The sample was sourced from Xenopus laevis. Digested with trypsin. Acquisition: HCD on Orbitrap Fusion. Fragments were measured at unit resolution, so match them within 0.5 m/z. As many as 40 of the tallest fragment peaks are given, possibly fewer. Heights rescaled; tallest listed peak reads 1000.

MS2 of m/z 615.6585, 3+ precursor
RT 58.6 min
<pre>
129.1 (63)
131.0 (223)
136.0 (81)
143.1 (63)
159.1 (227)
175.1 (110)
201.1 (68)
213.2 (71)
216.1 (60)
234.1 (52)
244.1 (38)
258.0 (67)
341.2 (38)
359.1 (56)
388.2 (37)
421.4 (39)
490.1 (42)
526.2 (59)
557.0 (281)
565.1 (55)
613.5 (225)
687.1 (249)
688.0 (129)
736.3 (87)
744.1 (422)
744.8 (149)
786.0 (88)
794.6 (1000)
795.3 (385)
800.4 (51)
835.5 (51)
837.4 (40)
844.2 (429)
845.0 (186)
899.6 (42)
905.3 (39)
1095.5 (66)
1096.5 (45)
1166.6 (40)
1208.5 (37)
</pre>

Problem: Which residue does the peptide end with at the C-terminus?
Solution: Arginine (R)

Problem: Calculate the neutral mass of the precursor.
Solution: (m/z − 1.00728) × 3 = 1843.954 Da.

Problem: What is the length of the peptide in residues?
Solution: Number of residues: 16.

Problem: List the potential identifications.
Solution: SAVTNFIGRYPLSYTR, 99%

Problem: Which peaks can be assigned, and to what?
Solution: 131.0 (a2), 136.0 (imm Y), 159.1 (b2), 175.1 (y1), 341.2 (b4-H2O), 359.1 (b4), 526.2 (y4), 557.0 (y9++), 613.5 (y10++), 687.1 (y11++), 736.3 (y6), 744.1 (y12++), 794.6 (y13++), 844.2 (y14++), 1095.5 (y9-NH3), 1096.5 (y9-NH3 iso1)

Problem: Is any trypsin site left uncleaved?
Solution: The enzyme failed to cut after R9, giving a count of 1.

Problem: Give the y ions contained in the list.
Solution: y1, y4, y6, y9, y10, y11, y12, y13 and y14.

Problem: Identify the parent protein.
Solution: Transferrin receptor protein 1 (tfrc.L, A0A1L8G9X7), residues 6 to 21; it is shared, with other genes numbering 1.